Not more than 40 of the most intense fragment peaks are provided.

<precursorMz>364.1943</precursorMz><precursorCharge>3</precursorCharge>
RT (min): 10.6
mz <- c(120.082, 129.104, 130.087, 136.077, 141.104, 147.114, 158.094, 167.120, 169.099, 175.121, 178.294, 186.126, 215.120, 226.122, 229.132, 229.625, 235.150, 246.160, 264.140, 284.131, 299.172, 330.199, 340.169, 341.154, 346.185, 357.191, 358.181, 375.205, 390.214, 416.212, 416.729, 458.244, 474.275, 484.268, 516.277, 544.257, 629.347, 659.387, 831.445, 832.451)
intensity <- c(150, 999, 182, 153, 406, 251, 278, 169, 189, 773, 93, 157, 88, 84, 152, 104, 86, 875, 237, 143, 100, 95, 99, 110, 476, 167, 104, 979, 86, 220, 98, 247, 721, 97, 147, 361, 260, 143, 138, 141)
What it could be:
1. KMGDK[+57.0215]VEAR [0.90]
Intensity explained: 44%
Bond coverage: 6 of 8
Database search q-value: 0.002
Order not fixed by the main ion series: K1-M2, G3-D4
Fragment matches: {"y3": 375.205, "y2": 246.160, "y1": 175.121, "y4": 474.275, "y1-NH3": 158.094, "y3-H2O": 357.191, "y2-NH3": 229.132, "y5": 659.387, "y7 isotope": 832.451, "y7": 831.445, "y3-NH3": 358.181, "y5++": 330.199}

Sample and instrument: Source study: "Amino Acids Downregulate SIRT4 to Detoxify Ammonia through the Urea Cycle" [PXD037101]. The sample comes from Mus musculus. Enzyme: trypsin. Measured on Orbitrap Fusion Lumos (HCD).